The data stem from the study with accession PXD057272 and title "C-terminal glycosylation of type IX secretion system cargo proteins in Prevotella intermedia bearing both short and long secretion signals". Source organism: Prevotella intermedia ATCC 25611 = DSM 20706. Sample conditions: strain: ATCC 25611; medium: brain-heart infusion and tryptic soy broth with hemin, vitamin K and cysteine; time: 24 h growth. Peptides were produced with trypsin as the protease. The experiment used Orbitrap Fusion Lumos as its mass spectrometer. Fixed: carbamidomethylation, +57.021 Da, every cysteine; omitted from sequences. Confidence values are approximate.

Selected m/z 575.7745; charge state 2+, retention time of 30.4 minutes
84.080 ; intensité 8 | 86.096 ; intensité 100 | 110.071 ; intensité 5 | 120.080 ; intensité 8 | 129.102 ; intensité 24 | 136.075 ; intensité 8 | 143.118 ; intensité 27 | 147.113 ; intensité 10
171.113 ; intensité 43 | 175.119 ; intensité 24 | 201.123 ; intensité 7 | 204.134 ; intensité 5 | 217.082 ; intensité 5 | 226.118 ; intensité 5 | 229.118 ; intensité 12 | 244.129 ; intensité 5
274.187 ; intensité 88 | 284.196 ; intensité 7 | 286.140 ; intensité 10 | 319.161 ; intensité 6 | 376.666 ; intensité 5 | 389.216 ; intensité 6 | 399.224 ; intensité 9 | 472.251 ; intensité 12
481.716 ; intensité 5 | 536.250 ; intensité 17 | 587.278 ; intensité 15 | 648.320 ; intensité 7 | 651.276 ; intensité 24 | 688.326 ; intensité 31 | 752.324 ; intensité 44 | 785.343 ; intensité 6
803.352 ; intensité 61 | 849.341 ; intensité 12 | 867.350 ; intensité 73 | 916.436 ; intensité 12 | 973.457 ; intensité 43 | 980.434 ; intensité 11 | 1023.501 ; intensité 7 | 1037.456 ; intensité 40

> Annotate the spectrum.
{"y1 +R": 175.119, "y2 +V": 274.187, "y3 +D": 389.216, "y4 +M(+15.99)": 536.250, "y5 +D": 651.276, "y6 +T": 752.324, "y6^2+": 376.666, "y7 +D": 867.350, "y8 +L": 980.434, "y9 +G": 1037.456, "b2 +LG": 171.113, "b3 +L": 284.196, "b4 +D": 399.224, "y4-CH4SO": 472.251, "y5-CH4SO": 587.278, "y6-CH4SO": 688.326, "y7-CH4SO": 803.352, "y7-H2O": 849.341, "y8-CH4SO": 916.436, "y8-H2O^2+": 481.716, "y9-CH4SO": 973.457, "a2": 143.118, "internal-LD-CO": 201.123, "internal-DT": 217.082, "internal-LD": 229.118, "internal-GLD": 286.140, "Imm-L/I": 86.096}

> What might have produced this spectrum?
LGLDTDM(+15.99)DVR (very strong)

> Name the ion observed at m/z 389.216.
The peak at m/z 389.216 comes from y3, that is, the last 3 residues (DVR), charge 1+.

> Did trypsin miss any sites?
None were missed.